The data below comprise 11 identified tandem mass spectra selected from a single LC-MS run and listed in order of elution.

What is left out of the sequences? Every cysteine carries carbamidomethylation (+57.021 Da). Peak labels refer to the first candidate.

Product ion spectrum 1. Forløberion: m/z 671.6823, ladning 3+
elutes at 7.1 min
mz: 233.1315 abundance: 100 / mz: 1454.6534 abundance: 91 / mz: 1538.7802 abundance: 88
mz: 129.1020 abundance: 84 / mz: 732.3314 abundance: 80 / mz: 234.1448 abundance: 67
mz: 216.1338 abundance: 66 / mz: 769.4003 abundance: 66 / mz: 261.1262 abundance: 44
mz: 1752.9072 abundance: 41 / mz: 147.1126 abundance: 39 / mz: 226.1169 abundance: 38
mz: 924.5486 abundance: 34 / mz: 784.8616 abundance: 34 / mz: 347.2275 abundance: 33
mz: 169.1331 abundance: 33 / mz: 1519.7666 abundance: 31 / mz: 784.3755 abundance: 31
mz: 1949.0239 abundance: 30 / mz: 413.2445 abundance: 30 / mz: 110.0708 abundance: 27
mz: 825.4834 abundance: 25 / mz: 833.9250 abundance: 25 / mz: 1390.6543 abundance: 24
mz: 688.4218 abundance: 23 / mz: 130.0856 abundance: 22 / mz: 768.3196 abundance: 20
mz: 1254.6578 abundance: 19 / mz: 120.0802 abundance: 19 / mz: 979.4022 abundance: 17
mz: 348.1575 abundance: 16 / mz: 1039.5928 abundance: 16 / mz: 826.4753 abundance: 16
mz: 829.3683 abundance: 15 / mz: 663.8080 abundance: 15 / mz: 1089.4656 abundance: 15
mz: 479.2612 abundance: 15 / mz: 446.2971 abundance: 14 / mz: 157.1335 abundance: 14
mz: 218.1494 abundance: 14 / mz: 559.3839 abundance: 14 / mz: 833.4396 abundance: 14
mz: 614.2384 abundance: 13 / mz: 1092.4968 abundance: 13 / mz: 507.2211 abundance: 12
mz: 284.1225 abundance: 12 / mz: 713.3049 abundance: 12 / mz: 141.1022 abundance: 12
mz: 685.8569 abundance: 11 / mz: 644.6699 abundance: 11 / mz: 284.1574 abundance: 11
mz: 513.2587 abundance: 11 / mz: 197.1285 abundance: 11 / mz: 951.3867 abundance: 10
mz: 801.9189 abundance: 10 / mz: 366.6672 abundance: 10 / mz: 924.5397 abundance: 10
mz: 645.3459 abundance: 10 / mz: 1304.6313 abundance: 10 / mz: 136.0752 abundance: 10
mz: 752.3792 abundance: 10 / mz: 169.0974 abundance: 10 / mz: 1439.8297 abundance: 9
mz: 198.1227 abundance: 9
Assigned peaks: y1 +K (147.1126), y2 +S (234.1448), y3 +L (347.2275), y4 +V (446.2971), y5 +L (559.3839), y6 +E (688.4218), y7 +H (825.4834), y7 2+ (413.2445), y8 +V (924.5486), y11 +SQD (1254.6578), y14 2+ +PAD (769.4003), y15 2+ +K (833.4396), y16 +S (1752.9072), b2 +M[+15.9949]I (261.1262), b3 +S (348.1575), b13 (1454.6534), b14 2+ +L (784.3755), y1-H2O (129.1020), y1-NH3 (130.0856), y2-H2O (216.1338), y14-H2O (1519.7666), b2-CH4SO (197.1285), b3-CH4SO (284.1574), b8-NH3 (829.3683), b13-CH4SO (1390.6543), a2 (233.1315), PA-CO internal (141.1022), PA internal (169.0974), PAD internal (284.1225), VHEL internal (479.2612), PADSQD internal (614.2384), H immonium (110.0708)
Top candidate: M[+15.9949]ISKPADSQDVHELVLSK [0.99]
Calculated monoisotopic mass: 2012.0248 Da
Share of listed intensity explained: 62%
Precursor neutral mass: 2012.025 Da

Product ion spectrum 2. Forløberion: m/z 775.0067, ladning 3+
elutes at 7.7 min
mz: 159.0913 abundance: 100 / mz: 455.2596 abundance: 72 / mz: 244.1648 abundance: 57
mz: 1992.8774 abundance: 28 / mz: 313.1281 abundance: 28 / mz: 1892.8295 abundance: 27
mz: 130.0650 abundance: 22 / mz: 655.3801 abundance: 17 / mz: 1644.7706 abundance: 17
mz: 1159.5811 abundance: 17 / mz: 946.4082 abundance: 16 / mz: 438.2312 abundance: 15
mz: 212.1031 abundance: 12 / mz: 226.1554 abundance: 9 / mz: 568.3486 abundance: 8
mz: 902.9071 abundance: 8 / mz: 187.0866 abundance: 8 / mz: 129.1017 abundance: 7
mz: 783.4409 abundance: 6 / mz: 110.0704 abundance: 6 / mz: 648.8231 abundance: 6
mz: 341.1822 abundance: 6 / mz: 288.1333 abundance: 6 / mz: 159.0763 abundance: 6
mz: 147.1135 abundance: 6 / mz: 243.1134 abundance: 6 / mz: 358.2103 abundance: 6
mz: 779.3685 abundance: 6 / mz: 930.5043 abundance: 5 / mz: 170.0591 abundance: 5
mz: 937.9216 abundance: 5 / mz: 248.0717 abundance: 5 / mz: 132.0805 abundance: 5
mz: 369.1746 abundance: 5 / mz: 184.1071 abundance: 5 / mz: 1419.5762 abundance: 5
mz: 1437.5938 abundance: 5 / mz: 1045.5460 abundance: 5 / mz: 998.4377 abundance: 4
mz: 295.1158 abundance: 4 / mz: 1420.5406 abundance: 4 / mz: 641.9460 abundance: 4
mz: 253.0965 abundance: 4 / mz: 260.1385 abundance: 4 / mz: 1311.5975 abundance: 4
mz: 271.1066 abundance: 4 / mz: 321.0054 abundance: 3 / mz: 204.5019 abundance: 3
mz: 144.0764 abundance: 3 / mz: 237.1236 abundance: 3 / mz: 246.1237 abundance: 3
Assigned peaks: y1 +K (147.1135), y2 +P (244.1648), y3 +N (358.2103), y4 +P (455.2596), y5 +L (568.3486), y6 +S (655.3801), y7 +Q (783.4409), y8 +F (930.5043), y10 +DN (1159.5811), y11 2+ +H (648.8231), y14 2+ +SSS (779.3685), y15 +S (1644.7706), y16 2+ +C (902.9071), y18 +TS (1992.8774), y1-H2O (129.1017), y2-H2O (226.1554), y3-NH3 (341.1822), b3-H2O (313.1281), PN-CO internal (184.1071), PN internal (212.1031), SC internal (248.0717), HD internal (253.0965), WT-CO internal (260.1385), WT internal (288.1333), H immonium (110.0704), W immonium (159.0913)
Top candidate: GSWTSCSSSSHDNFQSLPNPK [0.99]
Calculated monoisotopic mass: 2321.9971 Da
Share of listed intensity explained: 72%
Precursor neutral mass: 2321.998 Da

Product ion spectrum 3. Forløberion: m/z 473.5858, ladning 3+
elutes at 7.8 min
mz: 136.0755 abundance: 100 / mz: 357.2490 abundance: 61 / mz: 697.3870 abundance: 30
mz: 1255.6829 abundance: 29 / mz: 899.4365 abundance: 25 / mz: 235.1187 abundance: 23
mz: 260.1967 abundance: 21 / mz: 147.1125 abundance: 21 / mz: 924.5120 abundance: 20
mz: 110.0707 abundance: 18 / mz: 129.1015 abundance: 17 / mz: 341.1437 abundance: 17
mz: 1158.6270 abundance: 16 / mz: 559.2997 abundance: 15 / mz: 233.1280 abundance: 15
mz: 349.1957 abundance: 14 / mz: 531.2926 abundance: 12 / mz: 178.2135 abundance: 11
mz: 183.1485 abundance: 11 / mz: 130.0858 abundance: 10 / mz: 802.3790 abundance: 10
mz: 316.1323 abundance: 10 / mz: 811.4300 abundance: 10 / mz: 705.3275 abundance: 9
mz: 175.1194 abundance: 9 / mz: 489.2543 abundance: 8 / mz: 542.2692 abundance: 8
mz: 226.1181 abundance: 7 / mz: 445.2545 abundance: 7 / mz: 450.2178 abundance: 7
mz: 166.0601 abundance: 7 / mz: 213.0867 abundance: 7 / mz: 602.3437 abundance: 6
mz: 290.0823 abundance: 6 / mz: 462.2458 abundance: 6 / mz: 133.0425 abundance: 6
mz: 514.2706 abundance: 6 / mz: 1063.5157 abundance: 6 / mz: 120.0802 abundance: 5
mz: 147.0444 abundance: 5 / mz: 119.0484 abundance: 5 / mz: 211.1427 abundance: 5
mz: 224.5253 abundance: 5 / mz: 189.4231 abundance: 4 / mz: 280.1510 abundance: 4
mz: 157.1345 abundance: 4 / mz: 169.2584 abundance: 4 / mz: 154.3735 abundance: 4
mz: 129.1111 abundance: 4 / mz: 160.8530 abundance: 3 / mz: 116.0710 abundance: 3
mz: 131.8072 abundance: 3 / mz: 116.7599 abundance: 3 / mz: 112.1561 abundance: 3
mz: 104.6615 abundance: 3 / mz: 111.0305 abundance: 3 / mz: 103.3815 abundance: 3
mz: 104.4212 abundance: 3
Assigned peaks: y1 +K (147.1125), y2 +L (260.1967), y3 +P (357.2490), y6 +PQD (697.3870), y6 2+ (349.1957), y7 +N (811.4300), y8 +L (924.5120), y9 2+ +H (531.2926), y10 +P (1158.6270), y11 +P (1255.6829), y1-H2O (129.1015), y1-NH3 (130.0858), a2 (233.1280), PL-CO internal (183.1485), PL internal (211.1427), DP internal (213.0867), PQ internal (226.1181), PH internal (235.1187), PQD internal (341.1437), PPHL internal (445.2545), PHLN internal (462.2458), PPHLN internal (559.2997), H immonium (110.0707), Y immonium (136.0755)
Top candidate: YPPHLNPQDPLK [0.99]
Calculated monoisotopic mass: 1417.7354 Da
Share of listed intensity explained: 70%
Precursor neutral mass: 1417.736 Da

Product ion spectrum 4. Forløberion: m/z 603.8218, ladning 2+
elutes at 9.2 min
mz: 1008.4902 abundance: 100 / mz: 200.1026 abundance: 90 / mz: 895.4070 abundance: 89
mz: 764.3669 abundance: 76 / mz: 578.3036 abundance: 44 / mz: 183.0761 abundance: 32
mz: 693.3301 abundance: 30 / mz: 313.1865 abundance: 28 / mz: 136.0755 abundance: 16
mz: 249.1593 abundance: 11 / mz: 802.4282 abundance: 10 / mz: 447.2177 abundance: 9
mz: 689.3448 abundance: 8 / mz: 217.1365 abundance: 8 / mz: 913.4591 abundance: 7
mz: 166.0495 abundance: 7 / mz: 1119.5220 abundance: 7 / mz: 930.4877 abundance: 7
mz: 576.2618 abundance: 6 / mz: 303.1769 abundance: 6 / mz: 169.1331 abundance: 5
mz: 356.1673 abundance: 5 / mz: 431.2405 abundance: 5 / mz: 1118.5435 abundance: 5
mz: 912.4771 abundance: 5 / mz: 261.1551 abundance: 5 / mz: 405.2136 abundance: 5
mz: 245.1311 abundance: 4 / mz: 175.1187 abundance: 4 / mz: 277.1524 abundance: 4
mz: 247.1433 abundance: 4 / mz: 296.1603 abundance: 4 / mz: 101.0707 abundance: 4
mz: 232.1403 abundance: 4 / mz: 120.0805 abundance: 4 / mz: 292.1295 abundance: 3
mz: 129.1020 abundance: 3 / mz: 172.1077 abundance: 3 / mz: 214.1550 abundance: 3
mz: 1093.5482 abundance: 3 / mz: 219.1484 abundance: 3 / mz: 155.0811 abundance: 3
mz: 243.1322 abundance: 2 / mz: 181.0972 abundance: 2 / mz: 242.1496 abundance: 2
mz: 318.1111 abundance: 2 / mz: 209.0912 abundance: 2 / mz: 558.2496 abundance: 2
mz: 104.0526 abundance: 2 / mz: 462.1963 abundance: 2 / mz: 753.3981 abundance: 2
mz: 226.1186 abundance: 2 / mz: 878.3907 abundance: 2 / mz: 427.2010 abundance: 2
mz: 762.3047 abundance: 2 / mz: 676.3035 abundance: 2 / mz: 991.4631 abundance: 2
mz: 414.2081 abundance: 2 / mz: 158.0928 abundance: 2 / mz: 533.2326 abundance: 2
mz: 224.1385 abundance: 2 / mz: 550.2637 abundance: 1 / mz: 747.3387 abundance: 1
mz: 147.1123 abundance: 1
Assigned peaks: y1 +K (147.1123), y2 +N (261.1551), y4 +GE (447.2177), y5 +E (576.2618), y6 +L (689.3448), y7 +L (802.4282), y8 +Q (930.4877), y9 +Y (1093.5482), b2 +LY (277.1524), b3 +Q (405.2136), y1-H2O (129.1020), y5-H2O (558.2496), y8-H2O (912.4771), y8-NH3 (913.4591), a2 (249.1593), Q immonium (101.0707), Y immonium (136.0755)
Top candidate: LYQLLEGENK [0.90]
Calculated monoisotopic mass: 1205.6292 Da
Share of listed intensity explained: 15%
Precursor neutral mass: 1205.629 Da

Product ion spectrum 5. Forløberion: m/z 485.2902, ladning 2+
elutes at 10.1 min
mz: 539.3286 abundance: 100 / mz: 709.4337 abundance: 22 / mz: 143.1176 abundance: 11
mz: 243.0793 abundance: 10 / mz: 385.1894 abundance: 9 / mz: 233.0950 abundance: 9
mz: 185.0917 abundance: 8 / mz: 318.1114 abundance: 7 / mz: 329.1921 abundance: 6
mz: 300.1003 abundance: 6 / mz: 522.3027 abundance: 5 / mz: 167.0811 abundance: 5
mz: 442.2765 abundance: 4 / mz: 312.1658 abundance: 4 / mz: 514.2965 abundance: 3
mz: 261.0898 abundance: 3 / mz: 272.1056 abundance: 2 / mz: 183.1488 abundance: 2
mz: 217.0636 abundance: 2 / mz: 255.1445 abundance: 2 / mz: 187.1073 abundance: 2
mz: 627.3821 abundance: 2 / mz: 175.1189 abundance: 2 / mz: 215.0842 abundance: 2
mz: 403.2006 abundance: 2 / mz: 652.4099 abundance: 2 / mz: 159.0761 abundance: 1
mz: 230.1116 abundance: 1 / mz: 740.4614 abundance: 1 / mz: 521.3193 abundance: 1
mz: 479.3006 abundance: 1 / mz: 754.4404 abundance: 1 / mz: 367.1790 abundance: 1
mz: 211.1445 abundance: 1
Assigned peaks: y1 +R (175.1189), y4 +PEL (514.2965), y5 +I (627.3821), y6 +I (740.4614), b2 +TG (159.0761), b3 +A (230.1116)
Top candidate: TGAIIPELR [0.90]
Calculated monoisotopic mass: 968.5655 Da
Share of listed intensity explained: 4%
Precursor neutral mass: 968.566 Da

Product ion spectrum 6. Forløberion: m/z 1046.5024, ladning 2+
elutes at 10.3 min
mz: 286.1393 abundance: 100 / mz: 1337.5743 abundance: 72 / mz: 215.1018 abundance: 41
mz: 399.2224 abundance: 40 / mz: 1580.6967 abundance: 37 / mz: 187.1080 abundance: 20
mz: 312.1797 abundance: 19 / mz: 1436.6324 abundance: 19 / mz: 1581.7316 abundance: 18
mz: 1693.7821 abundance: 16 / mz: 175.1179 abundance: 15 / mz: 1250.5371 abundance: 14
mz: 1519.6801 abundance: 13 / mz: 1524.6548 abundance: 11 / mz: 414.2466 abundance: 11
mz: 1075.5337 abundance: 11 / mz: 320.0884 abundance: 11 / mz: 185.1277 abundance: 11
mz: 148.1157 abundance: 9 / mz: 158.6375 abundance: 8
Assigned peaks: y1 +R (175.1179), y2 +H (312.1797), y11 (1250.5371), y12 +S (1337.5743), y13 +V (1436.6324), y15 +GS (1580.6967), y16 +L (1693.7821), b2 +DV (215.1018), b3 +A (286.1393), b4 +L (399.2224), a2 (187.1080), AL internal (185.1277)
Top candidate: DVALLGSVSSCSSTSSLEHR [0.90]
Calculated monoisotopic mass: 2090.9902 Da
Share of listed intensity explained: 81%
Precursor neutral mass: 2090.990 Da

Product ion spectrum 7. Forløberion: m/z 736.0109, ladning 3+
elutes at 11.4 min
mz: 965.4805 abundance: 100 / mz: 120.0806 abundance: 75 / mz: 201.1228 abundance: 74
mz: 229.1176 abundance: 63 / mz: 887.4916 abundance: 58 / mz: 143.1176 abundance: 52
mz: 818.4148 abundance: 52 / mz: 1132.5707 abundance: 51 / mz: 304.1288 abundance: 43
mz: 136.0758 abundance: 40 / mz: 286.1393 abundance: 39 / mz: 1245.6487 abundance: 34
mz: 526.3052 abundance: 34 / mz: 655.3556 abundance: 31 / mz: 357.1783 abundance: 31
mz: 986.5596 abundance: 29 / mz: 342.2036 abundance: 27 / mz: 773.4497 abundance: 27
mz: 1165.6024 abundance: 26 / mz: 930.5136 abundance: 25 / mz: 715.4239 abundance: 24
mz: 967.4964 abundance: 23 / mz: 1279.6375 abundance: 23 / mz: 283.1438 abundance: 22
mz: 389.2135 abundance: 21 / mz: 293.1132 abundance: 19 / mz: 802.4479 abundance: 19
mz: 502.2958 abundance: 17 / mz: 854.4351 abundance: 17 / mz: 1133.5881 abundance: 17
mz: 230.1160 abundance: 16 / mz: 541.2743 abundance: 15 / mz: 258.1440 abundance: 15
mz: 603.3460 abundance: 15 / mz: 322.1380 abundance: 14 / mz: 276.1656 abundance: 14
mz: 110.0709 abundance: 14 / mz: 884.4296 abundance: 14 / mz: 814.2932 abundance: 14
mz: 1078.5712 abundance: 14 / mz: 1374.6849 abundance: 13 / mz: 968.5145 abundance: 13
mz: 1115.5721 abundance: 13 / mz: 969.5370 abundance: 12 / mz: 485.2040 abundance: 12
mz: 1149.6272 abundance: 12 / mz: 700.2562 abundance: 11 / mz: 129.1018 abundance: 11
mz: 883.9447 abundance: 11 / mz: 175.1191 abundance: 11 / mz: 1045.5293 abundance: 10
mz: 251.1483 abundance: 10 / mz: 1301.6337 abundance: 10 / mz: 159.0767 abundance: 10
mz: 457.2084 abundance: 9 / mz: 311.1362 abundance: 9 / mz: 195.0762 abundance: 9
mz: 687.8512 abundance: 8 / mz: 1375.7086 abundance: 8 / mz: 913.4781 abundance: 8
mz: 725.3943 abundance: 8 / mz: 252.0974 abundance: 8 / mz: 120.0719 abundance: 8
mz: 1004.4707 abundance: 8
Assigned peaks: y1 +R (175.1191), y2 +T (276.1656), y4 +HL (526.3052), y5 +E (655.3556), y6 +Y (818.4148), y7 +F (965.4805), y8 +I (1078.5712), y9 +S (1165.6024), y10 +N (1279.6375), b7 (700.2562), b8 +N (814.2932), y11-NH3 (1375.7086), y11-H2O 2+ (687.8512), b2-NH3 (195.0762), b3-NH3 (252.0974), H immonium (110.0709), F immonium (120.0806), Y immonium (136.0758)
Top candidate: NPGSDDNNLNSIFYEHLTR [0.99]
Calculated monoisotopic mass: 2205.0087 Da
Share of listed intensity explained: 33%
Precursor neutral mass: 2205.011 Da

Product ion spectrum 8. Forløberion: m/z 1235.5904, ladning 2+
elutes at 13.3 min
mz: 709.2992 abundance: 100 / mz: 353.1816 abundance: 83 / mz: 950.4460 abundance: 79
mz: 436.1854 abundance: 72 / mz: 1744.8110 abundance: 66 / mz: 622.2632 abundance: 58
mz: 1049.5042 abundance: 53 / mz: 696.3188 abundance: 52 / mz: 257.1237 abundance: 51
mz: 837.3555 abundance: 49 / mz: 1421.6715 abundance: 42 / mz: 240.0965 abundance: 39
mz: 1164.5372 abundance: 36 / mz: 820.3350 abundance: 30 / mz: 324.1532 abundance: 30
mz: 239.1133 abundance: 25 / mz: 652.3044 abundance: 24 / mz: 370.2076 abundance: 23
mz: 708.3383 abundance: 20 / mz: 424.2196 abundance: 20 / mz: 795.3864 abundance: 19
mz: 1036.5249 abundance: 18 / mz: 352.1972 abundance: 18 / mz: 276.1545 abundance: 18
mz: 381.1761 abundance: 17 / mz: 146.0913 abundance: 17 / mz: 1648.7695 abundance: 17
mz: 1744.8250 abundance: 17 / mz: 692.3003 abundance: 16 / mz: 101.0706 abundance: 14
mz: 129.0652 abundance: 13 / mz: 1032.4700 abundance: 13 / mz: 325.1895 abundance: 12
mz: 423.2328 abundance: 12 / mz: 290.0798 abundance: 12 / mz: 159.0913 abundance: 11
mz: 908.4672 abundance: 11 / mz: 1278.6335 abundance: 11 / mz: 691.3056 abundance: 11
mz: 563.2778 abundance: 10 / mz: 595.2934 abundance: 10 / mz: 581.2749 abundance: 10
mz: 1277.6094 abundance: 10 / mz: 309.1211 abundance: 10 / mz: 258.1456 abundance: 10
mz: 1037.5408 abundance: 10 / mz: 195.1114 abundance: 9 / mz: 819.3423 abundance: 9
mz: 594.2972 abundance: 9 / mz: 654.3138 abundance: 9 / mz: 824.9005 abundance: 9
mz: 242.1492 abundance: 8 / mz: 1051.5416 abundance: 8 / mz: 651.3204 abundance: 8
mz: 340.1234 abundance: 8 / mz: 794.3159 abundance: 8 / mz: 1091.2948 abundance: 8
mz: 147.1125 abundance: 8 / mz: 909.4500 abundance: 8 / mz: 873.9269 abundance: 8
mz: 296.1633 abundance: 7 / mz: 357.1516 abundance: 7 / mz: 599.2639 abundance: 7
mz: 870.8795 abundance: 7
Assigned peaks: y1 +K (147.1125), y2 +E (276.1545), y3 +C (436.1854), y4 +W (622.2632), y5 +S (709.2992), y6 +Q (837.3555), y7 +L (950.4460), y9 +DV (1164.5372), y10 +L (1277.6094), y15 (1744.8250), b2 +QQ (257.1237), b3 +L (370.2076), b11 (1049.5042), b15 (1421.6715), y2-H2O (258.1456), y6-H2O (819.3423), y6-NH3 (820.3350), b2-H2O (239.1133), b2-NH3 (240.0965), b3-H2O (352.1972), b3-NH3 (353.1816), b4-H2O (423.2328), b4-NH3 (424.2196), b6-H2O (594.2972), b7-H2O (651.3204), b7-NH3 (652.3044), b8-H2O (708.3383), b11-NH3 (1032.4700), a1 (101.0706), AG internal (129.0652), PP internal (195.1114), QL internal (242.1492), CE internal (290.0798), PPE internal (324.1532), GPPE internal (381.1761), PEGSLD internal (599.2639), W immonium (159.0913)
Top candidate: QQLAGNGGPPEGSLDVLQSWCEK [0.99]
Calculated monoisotopic mass: 2469.1594 Da
Share of listed intensity explained: 73%
Precursor neutral mass: 2469.166 Da

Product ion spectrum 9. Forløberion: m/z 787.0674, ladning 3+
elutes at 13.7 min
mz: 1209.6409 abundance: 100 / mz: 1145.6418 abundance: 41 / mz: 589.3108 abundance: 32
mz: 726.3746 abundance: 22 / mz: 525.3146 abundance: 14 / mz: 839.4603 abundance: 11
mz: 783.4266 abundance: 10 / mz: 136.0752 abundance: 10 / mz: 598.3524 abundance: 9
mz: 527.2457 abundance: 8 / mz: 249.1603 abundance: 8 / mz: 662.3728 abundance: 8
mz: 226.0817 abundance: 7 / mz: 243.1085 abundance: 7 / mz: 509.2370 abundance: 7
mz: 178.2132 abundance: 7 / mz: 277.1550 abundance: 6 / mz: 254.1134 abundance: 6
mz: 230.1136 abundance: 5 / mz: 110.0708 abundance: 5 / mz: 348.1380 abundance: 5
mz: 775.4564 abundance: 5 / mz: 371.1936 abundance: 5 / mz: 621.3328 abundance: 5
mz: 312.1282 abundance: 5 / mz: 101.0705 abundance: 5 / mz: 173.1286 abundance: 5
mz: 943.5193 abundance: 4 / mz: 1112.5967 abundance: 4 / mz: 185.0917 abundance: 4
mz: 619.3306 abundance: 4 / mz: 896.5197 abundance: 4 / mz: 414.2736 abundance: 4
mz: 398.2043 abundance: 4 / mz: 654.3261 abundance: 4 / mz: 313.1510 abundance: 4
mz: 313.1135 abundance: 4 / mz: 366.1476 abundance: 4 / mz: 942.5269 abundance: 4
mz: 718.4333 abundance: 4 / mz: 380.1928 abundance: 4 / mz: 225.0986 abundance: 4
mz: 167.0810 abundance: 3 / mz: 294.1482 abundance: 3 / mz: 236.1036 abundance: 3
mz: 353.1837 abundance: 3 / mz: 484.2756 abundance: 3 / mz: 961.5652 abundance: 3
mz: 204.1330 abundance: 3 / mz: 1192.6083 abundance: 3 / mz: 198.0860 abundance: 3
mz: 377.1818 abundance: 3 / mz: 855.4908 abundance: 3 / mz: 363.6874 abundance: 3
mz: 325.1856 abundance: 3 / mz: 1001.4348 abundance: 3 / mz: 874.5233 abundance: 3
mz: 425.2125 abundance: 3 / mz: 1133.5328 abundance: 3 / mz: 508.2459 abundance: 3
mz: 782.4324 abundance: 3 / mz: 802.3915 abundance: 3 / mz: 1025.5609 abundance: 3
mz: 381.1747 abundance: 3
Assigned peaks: y5 (589.3108), y6 +H (726.3746), y6 2+ (363.6874), y7 +I (839.4603), y9 +SV (1025.5609), y10 +S (1112.5967), y11 +P (1209.6409), b2 +QN (243.1085), y5-CH4SO (525.3146), y6-CH4SO (662.3728), y7-CH4SO (775.4564), y8-CH4SO (874.5233), y9-CH4SO (961.5652), y11-CH4SO (1145.6418), y11-NH3 (1192.6083), b2-H2O (225.0986), b2-NH3 (226.0817), b3-H2O (312.1282), b3-NH3 (313.1135), b4-H2O (425.2125), b5-NH3 (527.2457), b6-H2O (654.3261), b10-NH3 (1133.5328), a1 (101.0705), PS-H2O internal (167.0810), PS internal (185.0917), TQ internal (230.1136), FMS-H2O internal (348.1380), FMS internal (366.1476), PSSV internal (371.1936), TQF internal (377.1818), PSSVI internal (484.2756), PSSVIH internal (621.3328), H immonium (110.0708)
Top candidate: QNSLTQFMSIPSSVIHPAM[+15.9949]VR [0.90]
Calculated monoisotopic mass: 2358.1824 Da
Share of listed intensity explained: 71%
Precursor neutral mass: 2358.180 Da

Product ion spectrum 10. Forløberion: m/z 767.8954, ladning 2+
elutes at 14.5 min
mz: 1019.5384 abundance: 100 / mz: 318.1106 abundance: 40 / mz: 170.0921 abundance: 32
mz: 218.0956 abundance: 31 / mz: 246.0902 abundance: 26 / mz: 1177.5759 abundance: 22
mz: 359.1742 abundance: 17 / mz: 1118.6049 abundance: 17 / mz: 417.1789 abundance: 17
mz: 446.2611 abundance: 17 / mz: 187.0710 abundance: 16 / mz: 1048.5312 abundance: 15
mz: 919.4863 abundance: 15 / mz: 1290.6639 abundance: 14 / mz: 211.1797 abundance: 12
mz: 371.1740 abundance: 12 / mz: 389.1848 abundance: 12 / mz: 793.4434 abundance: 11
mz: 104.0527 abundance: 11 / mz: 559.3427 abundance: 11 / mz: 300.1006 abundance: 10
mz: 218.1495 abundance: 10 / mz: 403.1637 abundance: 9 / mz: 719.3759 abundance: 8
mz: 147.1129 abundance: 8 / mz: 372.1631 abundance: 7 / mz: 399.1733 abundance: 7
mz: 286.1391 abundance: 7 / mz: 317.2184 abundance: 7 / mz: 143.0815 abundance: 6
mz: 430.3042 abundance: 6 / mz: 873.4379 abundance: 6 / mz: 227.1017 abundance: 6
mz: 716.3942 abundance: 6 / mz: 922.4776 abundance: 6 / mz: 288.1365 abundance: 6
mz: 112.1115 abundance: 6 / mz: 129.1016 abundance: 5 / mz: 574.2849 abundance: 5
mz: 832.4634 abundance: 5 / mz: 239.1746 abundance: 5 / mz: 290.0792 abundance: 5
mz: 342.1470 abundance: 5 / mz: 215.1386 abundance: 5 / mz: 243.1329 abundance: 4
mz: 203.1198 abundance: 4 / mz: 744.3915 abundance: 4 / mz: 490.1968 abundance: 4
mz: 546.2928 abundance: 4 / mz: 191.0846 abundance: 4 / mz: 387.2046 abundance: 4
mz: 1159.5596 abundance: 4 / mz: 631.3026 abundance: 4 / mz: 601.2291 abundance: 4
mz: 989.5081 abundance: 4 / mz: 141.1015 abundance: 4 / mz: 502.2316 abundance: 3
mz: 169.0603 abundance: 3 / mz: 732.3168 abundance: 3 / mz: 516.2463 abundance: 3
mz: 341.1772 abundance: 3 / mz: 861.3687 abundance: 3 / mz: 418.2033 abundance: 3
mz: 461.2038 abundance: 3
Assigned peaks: y1 +K (147.1129), y4 +GLE (446.2611), y5 +L (559.3427), y7 +SF (793.4434), y8 +E (922.4776), y9 +P (1019.5384), y10 +V (1118.6049), b2 +EG (187.0710), b3 +M (318.1106), b4 +V (417.1789), b5 +V (516.2463), y1-H2O (129.1016), b2-H2O (169.0603), b3-H2O (300.1006), a4 (389.1848), LE-CO internal (215.1386), PE internal (227.1017), LE internal (243.1329), GMV internal (288.1365), GMVV internal (387.2046), PESF internal (461.2038), PESFL internal (574.2849), PESFLG internal (631.3026), M immonium (104.0527)
Top candidate: EGMVVPESFLGLEK [0.99]
Calculated monoisotopic mass: 1533.7749 Da
Share of listed intensity explained: 48%
Precursor neutral mass: 1533.776 Da

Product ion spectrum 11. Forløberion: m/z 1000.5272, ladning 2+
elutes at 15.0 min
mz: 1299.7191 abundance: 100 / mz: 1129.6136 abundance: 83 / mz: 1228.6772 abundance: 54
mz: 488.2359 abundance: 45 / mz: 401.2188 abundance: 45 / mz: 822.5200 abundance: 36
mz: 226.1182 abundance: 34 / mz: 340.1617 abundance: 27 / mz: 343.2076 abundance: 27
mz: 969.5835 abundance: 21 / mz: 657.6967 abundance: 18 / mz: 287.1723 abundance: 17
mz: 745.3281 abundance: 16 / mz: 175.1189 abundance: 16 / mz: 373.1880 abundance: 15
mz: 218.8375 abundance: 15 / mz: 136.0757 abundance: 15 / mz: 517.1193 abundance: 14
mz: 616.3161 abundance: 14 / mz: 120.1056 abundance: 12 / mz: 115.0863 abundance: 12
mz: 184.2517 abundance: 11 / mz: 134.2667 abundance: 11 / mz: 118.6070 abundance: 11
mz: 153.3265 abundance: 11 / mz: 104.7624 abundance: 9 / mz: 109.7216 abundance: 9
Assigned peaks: y1 +R (175.1189), y3 +PA (343.2076), y8 (822.5200), y9 +F (969.5835), y10 +C (1129.6136), y11 +V (1228.6772), y12 +A (1299.7191), PQ internal (226.1182), PQN internal (340.1617), FGPV internal (401.2188)
Top candidate: M[+15.9949]TPQNLAVCFGPVLLPAR [0.90]
Calculated monoisotopic mass: 1999.0383 Da
Share of listed intensity explained: 63%
Precursor neutral mass: 1999.040 Da

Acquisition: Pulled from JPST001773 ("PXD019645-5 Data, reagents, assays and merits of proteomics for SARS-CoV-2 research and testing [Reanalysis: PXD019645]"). Protein cleavage by trypsin. Tandem mass spectra were obtained on Orbitrap Fusion Lumos.